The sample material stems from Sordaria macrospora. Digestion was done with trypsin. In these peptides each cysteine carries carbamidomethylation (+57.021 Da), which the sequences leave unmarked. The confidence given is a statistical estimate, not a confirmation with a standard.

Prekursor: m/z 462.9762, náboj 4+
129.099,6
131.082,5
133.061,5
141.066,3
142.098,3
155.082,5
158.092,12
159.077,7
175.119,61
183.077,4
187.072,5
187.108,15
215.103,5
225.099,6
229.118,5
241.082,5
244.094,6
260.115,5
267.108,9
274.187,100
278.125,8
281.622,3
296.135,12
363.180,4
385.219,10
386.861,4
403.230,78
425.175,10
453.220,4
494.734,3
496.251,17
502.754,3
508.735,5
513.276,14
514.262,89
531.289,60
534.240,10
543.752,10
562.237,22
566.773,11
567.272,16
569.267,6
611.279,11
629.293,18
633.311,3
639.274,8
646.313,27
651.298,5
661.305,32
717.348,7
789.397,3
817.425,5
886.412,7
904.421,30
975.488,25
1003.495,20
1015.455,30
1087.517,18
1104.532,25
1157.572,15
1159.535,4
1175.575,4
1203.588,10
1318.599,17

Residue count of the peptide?
16 residues.

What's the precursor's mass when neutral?
1847.876 Da; that is (m/z − 1.00728) times 4.

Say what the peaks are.
131.082 is a_2+; 141.066 is b_2-H2O+; 158.092 is y_1-NH3+; 159.077 is b_2+; 175.119 is y_1+; 187.072 is AD internal; 187.108 is DV-CO internal; 215.103 is DV internal; 225.099 is SH internal; 229.118 is VE internal; 244.094 is DQ internal; 267.108 is HE internal; 274.187 is y_2+; 278.125 is b_3-H2O+; 281.622 is b_5++; 296.135 is b_3+; 385.219 is y_3-H2O+; 403.230 is y_3+; 425.175 is b_4+; 513.276 is y_4-H2O+; 514.262 is y_4-NH3+; 531.289 is y_4+; 534.240 is a_5+; 562.237 is b_5+; 566.773 is b_10++; 629.293 is y_5-NH3+; 633.311 is a_6+; 646.313 is y_5+; 651.298 is b_12-NH3++; 661.305 is b_6+; 717.348 is y_6+; 789.397 is b_7+; 886.412 is b_8-H2O+; 904.421 is b_8+; 1003.495 is b_9+; 1318.599 is b_12+

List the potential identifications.
ASHEHVKDVEADQEVR
Confidence: 0.99

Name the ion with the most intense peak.
m/z 274.187 is y_2+: the last 2 residues (VR), charge 1+.

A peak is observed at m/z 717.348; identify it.
The peak at m/z 717.348 comes from y_6+, that is, the last 6 residues (ADQEVR), charge 1+.